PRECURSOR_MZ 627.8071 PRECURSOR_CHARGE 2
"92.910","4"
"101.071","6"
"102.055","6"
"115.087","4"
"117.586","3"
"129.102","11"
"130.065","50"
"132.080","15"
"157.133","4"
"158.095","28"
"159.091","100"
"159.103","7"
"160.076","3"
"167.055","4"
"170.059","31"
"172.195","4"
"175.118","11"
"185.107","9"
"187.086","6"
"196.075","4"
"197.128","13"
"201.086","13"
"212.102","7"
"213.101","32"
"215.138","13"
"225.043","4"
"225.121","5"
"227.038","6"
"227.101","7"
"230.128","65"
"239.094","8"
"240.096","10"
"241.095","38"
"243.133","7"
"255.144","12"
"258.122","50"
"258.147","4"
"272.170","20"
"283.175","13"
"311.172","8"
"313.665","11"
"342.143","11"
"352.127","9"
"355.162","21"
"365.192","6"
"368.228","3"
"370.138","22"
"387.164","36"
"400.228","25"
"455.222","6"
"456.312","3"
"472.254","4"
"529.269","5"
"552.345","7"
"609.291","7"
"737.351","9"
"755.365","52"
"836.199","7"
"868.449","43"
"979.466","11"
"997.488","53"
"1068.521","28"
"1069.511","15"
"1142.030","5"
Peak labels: imm. Q at 101.071; imm. E at 102.055; imm. W at 159.091; y1 at 175.118; int AE at 201.086; int EI-CO at 215.138; int EI-H2O at 225.121; int EP at 227.101; a2 at 230.128; int EI at 243.133; y2-NH3 at 255.144; b2 at 258.122; y2 at 272.170; y5²⁺ at 313.665; int PEQ at 355.162; b3 at 387.164; y3 at 400.228; y4 at 529.269; y5-NH3 at 609.291; y6-H2O at 737.351; y6 at 755.365; y7 at 868.449; y8 at 997.488; y9 at 1068.521
Proposed peptide: WAEIEPEQPR
Confidence in the match: 99%
Modified residues: none; Molecular formula: C56H83N15O18; Monoisotopic mass: 1253.6041 Da; Error: -3.5 ppm; Backbone bonds with an ion: 9 of 9; Protein: Uncharacterized protein (NITMOv2_1264, A0A0K2GAR3); Taxon: Nitrospira moscoviensis; Measured neutral mass: 1253.600 Da; Order not fixed by the main ion series: none

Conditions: The material is from Nitrospira moscoviensis. Sample conditions: run type: fraction series; strain: M-1; genome: NZ_CP011801.1; material: cells; medium: NOB mineral salts medium with nitrite; setting: membrane bioreactor, steady state; extract: soluble protein fraction, high pH reversed-phase fractionated; fraction: high pH fraction 2. enzyme=trypsin. The spectra were recorded on Q Exactive.